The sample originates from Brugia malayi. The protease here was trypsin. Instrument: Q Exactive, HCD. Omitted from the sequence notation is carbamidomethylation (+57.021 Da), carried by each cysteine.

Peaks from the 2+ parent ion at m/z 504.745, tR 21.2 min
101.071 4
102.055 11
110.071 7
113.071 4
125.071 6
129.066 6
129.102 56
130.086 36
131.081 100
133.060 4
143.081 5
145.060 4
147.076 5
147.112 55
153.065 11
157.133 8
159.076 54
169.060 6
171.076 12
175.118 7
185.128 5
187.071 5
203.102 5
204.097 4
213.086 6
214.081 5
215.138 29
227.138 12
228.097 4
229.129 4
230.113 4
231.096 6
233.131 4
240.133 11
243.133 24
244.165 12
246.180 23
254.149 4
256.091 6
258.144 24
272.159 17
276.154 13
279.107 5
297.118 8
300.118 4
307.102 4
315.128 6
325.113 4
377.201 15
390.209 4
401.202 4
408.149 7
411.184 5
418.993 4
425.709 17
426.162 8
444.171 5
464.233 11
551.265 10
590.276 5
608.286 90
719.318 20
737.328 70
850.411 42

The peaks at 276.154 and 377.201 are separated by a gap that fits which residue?
A residue mass of 101.048, that of threonine (T), matches the observed gap of 101.047.

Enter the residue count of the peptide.
Length: 10 residues.

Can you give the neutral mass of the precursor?
1007.475 Da, found by subtracting 1.00728 from the m/z and multiplying the difference by 2.

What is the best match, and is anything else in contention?
SALEGSSTEK
Probability correct: 99%

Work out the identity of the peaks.
immonium E 102.055 | y(1)-H2O 129.102 | y(1)-NH3 130.086 | a(2) 131.081 | int(GS) 145.060 | y(1) 147.112 | int(AL-CO) 157.133 | b(2) 159.076 | int(EG-H2O) 169.060 | int(AL) 185.128 | int(EG) 187.071 | int(TE-CO) 203.102 | int(TE-H2O) 213.086 | int(LE-CO) 215.138 | int(TE) 231.096 | int(LE) 243.133 | a(3) 244.165 | b(3)-H2O 254.149 | y(2)-H2O 258.144 | b(3) 272.159 | y(2) 276.154 | y(3) 377.201 | b(4) 401.202 | y(8)++ 425.709 | y(4) 464.233 | y(5) 551.265 | y(6)-H2O 590.276 | y(6) 608.286 | y(7)-H2O 719.318 | y(7) 737.328 | y(8) 850.411

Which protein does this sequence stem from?
Prolyl endopeptidase (Bm9037, A0A0J9XPQ6), residues 264 to 273.